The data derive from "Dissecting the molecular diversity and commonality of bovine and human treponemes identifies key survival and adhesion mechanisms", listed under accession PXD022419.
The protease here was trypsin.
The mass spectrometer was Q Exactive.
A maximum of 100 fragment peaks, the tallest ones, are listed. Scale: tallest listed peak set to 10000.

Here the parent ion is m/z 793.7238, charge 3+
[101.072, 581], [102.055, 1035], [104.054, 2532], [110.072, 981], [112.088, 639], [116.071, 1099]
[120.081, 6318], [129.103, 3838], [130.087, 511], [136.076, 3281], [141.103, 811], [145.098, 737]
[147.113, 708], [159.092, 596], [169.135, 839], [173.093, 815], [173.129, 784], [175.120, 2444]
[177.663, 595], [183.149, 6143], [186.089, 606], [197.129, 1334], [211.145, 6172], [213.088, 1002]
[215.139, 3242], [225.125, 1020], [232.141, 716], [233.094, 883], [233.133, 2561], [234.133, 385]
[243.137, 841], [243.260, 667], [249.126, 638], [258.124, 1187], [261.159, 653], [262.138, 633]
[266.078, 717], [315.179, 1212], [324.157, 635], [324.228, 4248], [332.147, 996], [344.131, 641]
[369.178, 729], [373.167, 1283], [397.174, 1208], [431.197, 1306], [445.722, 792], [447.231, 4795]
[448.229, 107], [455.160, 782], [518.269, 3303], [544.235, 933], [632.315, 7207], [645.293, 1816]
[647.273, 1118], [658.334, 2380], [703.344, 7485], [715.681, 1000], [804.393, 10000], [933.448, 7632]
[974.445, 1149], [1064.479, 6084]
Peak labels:
y(1) 175.120
y(2) 232.141
y(4) 447.231
y(5) 518.269
y(6) 632.315
y(7) 703.344
y(8) 804.393
y(9) 933.448
y(10) 1064.479
b(2) 243.137
b(2)-H2O 225.125
b(4)-H2O 397.174
b(5)-H2O 544.235
b(6)-H2O 645.293
b(9)-H2O 974.445
a(1) 102.055
a(2) 215.139
int. TA-CO 145.098
int. VP-CO 169.135
int. TA 173.093
int. PL-CO 183.149
int. AN 186.089
int. VP 197.129
int. PL 211.145
int. FT 249.126
int. PLL 324.228
int. TET 332.147
imm Q 101.072
imm M 104.054
imm R-NH3 112.088
imm F 120.081
Top hit: ELGDFTETVPLLMETANASQGR
ID confidence: 0.90
Lower-ranked matches: none
Modifications: none; Elemental formula: C101H163N27O37S; Error: +3.0 ppm; Measured neutral mass: 2378.150 Da; Residues the ladder does not order: E1-L2, G3-L12, S19-Q20